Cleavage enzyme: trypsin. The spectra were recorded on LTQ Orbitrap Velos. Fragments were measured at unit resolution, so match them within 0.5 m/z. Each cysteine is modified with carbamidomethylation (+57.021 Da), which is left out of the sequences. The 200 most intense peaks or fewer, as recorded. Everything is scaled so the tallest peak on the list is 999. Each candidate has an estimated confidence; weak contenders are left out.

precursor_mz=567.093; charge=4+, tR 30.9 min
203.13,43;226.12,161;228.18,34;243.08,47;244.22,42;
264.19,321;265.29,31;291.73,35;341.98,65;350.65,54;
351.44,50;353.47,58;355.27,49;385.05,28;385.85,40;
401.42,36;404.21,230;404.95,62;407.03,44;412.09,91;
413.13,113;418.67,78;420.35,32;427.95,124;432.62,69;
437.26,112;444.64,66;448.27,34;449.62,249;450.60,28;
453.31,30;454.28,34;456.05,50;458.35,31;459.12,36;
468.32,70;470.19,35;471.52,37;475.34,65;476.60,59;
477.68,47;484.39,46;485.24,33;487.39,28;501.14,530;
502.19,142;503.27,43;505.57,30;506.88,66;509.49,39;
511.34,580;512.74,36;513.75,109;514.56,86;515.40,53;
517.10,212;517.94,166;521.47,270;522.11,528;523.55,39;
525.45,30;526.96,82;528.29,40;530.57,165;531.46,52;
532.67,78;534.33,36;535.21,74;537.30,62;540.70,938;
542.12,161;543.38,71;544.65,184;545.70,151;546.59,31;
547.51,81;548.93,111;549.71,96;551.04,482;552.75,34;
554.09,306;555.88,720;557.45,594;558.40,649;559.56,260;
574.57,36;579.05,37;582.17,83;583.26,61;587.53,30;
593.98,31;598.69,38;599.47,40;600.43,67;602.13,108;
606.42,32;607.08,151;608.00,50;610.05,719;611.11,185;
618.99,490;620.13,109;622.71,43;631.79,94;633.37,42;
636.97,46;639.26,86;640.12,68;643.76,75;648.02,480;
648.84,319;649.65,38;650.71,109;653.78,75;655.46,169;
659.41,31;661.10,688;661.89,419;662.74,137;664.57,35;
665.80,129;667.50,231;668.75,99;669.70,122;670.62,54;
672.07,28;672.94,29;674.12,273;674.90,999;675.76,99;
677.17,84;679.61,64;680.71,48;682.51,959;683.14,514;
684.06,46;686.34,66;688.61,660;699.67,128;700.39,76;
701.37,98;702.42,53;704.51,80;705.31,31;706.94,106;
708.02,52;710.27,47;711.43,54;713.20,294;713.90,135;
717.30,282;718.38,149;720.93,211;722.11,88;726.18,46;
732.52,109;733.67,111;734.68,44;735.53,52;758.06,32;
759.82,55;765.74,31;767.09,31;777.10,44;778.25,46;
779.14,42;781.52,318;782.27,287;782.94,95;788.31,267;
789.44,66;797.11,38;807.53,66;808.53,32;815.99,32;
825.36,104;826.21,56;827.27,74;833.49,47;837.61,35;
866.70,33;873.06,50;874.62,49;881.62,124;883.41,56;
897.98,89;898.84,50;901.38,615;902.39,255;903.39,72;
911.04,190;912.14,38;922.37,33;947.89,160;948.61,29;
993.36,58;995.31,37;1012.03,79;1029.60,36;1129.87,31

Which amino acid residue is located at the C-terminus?
Lysine, written K.

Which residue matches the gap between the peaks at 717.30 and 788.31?
A residue mass of 71.04, that of alanine (A), matches the observed gap of 71.01.

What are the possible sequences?
AMSARAEAIKALVKPKEVKPK
Reliability: 99%

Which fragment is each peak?
b2: 203.13
y2-H2O: 226.12
b5 or y14^3+: 517.10
y9^2+: 526.96
b11^2+: 551.04
y5: 600.43
y11^2+: 618.99
b13-H2O^2+: 648.02
b19^3+: 674.90
y12^2+: 683.14
y19^3+: 688.61
b7: 717.30
b7 isotope: 718.38
b14^2+: 720.93
b8: 788.31
b8 isotope: 789.44
b17^2+: 897.98
b9: 901.38
b9 isotope: 902.39
b18^2+: 947.89
b10: 1029.60

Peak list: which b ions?
b2, b7, b8, b9, b10, b11, b14, b17, b18 and b19.